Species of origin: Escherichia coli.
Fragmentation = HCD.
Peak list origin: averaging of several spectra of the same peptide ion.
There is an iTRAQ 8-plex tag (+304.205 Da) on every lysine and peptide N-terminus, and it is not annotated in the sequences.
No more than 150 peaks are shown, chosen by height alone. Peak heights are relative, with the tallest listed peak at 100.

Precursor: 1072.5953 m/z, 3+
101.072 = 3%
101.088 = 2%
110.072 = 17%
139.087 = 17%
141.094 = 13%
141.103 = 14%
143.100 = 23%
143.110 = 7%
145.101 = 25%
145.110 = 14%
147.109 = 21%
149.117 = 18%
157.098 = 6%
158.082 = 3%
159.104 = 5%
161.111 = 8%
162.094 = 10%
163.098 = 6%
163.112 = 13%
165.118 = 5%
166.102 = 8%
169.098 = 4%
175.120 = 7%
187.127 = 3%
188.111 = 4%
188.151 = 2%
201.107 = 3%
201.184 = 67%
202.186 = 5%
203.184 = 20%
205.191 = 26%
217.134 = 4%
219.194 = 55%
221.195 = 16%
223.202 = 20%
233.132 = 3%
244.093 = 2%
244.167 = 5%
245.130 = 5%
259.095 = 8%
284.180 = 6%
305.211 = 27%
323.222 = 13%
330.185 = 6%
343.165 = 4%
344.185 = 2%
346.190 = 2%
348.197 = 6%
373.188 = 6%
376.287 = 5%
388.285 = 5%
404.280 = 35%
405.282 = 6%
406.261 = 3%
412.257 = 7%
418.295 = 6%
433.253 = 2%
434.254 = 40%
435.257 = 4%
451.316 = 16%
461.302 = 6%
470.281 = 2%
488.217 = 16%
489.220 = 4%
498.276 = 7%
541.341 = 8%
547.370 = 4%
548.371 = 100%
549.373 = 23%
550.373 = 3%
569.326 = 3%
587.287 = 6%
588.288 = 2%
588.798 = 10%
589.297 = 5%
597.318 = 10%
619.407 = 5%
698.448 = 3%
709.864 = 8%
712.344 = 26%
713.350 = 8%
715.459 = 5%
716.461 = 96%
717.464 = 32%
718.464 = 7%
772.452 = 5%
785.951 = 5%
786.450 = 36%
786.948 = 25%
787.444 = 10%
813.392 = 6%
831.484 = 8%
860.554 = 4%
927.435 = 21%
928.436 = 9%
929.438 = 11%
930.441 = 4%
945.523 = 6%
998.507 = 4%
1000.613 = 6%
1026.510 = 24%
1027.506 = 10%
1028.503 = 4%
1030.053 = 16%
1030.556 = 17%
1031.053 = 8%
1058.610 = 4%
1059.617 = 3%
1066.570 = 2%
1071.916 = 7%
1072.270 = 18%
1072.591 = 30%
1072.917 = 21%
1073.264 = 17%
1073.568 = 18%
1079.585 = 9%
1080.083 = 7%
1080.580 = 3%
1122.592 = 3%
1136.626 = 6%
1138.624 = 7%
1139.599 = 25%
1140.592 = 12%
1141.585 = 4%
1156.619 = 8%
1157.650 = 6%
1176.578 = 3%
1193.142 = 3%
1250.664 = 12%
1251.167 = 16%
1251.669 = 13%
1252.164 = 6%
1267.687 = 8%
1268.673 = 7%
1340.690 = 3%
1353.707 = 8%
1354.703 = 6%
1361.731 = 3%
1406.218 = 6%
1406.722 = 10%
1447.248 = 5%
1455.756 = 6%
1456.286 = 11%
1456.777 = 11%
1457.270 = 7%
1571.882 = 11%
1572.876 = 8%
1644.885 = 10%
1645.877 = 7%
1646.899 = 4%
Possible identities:
1. EYDTNVLKPFQDVLNDPAPK 99%
Modified residues: only the fixed ones | Chemical formula: C125[13C]21H231N34[15N]3O43 | Calculated monoisotopic mass: 3214.7642 Da | Order taken from the database: P9-D12
Fragment ions: y1 (451.316); y2 (548.371); y3 (619.407); y4 (716.461); y5 (831.484); y6 (945.523); y7 (1058.610); y12 (1644.885); b1 (434.254); b2 (597.318); b3 (712.344); b4 (813.392); b5 (927.435); b6 (1026.510); b7 (1139.599); b8 (1571.882); b8(2+) (786.450); b12(2+) (1030.053); b13(2+) (1079.585); b15(2+) (1193.142); b16(2+) (1250.664); y4-18 (698.448); a1 (406.261); a2 (569.326); a6 (998.507); p(3+) (1072.591); internal QDV (343.165); internal PFQ (373.188); internal PFQD (488.217); internal PFQDV (587.287); Q immonium (101.072); intact tag (305.211); b1 M+1 (435.257); internal PFQD M+1 (489.220); y2 M+1 (549.373); y2 M+2 (550.373); internal PFQDV M+1 (588.288); b3 M+1 (713.350); y4 M+1 (717.464); y4 M+2 (718.464); b8(2+) M+1 (786.948); b8(2+) M+2 (787.444); b5 M+1 (928.436); b6 M+1 (1027.506); b6 M+2 (1028.503); b12(2+) M+1 (1030.556); b12(2+) M+2 (1031.053); y7 M+1 (1059.617); p(3+) M+1 (1072.917); p(3+) M+2 (1073.264); b13(2+) M+1 (1080.083); b13(2+) M+2 (1080.580); b7 M+1 (1140.592); b7 M+2 (1141.585); b16(2+) M+1 (1251.167); b16(2+) M+2 (1251.669); b16(2+) M+3 (1252.164); b8 M+1 (1572.876); y12 M+1 (1645.877); y12 M+2 (1646.899)